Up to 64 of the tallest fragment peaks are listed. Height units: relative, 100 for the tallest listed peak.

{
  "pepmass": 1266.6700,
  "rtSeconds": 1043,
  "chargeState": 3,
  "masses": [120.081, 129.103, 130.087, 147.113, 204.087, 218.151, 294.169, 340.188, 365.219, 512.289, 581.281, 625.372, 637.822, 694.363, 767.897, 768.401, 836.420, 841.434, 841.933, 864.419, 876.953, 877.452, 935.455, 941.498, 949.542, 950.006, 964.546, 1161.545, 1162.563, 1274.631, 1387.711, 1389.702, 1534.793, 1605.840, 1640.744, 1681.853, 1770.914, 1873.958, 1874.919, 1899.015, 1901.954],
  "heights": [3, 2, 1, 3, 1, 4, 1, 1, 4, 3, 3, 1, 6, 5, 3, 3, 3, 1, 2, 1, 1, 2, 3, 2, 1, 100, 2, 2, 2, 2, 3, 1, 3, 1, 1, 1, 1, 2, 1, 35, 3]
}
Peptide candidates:
* NEETFLKKYLYEIARRHPYFYAPELLFFAK as its M+1 isotope [90%]
Modifications: none
Molecular formula: C185H266N42O45
Matched intensity: 73%
Protein: Albumin (ALB, P02768)
Neutral mass: 3796.988 Da (M+1 peak)
Stretches of unproven order: N1-R15, R16-H17, P18-A22, P23-L25
Ions assigned: Imm-F 120.081 | y1-H2O 129.103 | y1-NH3 130.087 | y1 147.113 | y2 218.151 | int. RH 294.169 | int. PEL 340.188 | y3 365.219 | y4 512.289 | y5 625.372 | b15-NH3++ 941.498 | b15++ 950.006 | y8 964.546 | y13 1605.840 | b15 1899.015

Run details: Derived from Homo sapiens. MS/MS fragmentation: HCD.